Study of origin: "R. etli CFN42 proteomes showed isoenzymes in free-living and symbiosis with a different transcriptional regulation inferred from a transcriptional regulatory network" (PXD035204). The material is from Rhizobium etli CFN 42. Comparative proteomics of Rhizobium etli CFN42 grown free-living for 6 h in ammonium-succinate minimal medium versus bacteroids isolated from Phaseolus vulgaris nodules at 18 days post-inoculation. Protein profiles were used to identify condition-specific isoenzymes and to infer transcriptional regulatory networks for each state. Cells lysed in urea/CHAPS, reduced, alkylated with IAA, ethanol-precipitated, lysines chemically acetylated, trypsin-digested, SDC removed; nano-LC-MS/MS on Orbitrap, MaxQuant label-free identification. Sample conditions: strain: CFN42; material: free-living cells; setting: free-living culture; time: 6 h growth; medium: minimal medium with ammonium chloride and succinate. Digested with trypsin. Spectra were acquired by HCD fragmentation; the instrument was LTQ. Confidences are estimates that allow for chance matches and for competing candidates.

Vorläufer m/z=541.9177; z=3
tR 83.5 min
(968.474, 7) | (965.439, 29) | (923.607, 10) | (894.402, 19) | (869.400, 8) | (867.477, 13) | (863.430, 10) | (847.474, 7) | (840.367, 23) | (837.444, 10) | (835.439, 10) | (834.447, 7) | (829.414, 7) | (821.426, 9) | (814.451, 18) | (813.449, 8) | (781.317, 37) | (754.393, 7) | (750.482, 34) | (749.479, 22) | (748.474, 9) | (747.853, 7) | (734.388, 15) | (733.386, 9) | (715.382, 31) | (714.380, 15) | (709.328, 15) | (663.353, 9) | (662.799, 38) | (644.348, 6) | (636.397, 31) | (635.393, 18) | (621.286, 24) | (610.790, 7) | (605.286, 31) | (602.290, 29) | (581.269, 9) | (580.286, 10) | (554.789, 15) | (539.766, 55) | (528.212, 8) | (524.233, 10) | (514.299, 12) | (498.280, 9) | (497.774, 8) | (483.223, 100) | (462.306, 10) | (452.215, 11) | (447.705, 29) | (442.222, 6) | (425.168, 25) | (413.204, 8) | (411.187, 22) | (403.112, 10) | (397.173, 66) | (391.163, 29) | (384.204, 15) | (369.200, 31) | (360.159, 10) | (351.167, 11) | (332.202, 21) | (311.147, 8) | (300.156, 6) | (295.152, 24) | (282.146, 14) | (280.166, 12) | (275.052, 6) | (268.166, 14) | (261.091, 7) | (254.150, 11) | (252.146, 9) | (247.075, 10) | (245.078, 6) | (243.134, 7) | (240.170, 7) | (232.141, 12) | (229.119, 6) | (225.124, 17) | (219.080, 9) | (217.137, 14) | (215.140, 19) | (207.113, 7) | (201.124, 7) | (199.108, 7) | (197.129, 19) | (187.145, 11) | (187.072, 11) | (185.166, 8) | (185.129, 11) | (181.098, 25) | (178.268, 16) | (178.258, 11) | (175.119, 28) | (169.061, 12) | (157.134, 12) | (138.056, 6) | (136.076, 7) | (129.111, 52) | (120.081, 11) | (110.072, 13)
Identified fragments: 175.119 y(1); 232.141 y(2); 369.200 y(3); 621.286 y(5); 311.147 y(5)²⁺; 781.317 y(6); 391.163 y(6)²⁺; 894.402 y(7); 447.705 y(7)²⁺; 965.439 y(8); 483.223 y(8)²⁺; 539.766 y(9)²⁺; 605.286 y(10)²⁺; 662.799 y(11)²⁺; 747.853 y(13)²⁺; 187.072 b(2); 300.156 b(3); 169.061 b(2)-H2O; 282.146 b(3)-H2O; 397.173 b(4)-H2O; 528.212 b(5)-H2O; 360.159 int(LDM); 110.072 immonium H
ID: EGLDMIALC(cam)HDHGR
Est. probability: 0.99
Modified residues: carbamidomethylation on C9
Elemental formula: C66H106N22O22S2
Precursor error: +1.2 ppm
Bond coverage: 12 of 13
Precursor neutral mass: 1622.731 Da